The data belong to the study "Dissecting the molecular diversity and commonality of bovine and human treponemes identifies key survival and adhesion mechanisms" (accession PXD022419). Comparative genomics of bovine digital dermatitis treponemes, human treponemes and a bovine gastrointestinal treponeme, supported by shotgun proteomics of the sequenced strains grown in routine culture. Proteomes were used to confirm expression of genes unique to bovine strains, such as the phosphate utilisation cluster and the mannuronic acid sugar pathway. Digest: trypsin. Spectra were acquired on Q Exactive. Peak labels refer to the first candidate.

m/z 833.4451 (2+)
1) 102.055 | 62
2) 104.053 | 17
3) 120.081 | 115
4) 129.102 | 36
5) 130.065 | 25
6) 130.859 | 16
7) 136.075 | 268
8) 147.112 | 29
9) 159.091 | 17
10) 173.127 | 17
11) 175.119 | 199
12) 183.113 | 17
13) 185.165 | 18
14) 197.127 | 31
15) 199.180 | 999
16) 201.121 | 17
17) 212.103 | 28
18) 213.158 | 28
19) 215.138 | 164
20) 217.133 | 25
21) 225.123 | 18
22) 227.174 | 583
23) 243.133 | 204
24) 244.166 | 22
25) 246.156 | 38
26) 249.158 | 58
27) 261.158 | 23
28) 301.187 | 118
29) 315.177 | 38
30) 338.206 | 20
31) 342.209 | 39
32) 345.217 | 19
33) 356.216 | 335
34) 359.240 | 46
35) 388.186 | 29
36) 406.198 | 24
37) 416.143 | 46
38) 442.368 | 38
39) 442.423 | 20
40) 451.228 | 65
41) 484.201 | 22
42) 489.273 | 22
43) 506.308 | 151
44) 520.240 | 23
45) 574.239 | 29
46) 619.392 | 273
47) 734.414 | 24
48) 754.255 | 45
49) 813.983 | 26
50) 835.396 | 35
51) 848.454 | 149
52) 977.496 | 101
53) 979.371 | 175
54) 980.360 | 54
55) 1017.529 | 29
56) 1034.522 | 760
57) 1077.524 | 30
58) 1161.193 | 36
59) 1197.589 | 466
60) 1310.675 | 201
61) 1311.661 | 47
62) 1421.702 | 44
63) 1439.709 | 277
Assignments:
175.119 → y1 +R
246.156 → y2 +A
359.240 → y3 +L
506.308 → y4 +F
619.392 → y5 +I
734.414 → y6 +D
848.454 → y7 +N
977.496 → y8 +E
1034.522 → y9 +G
1197.589 → y10 +Y
1310.675 → y11 +L
1439.709 → y12 +E
227.174 → b2 +LI
356.216 → b3 +E
342.209 → y3-NH3
1421.702 → y12-H2O
338.206 → b3-H2O
199.180 → a2
215.138 → internal IE-CO
225.123 → internal IE-H2O
243.133 → internal IE
261.158 → internal IF
388.186 → internal ELY-H2O
406.198 → internal ELY
416.143 → internal GEND
489.273 → internal DIFL
102.055 → immonium E
120.081 → immonium F
136.075 → immonium Y
Proposed sequence: LIELYGENDIFLAR [99%]
Precursor error: -1.0 ppm
Share of listed intensity explained: 82%
Cleavages seen: 12 of 13
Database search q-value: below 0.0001
Protein match: Tetratricopeptide repeat protein (HMPREF9195_01584, A0AA87NQ19)
Measured neutral mass: 1664.876 Da
Order not shown by the fragments: none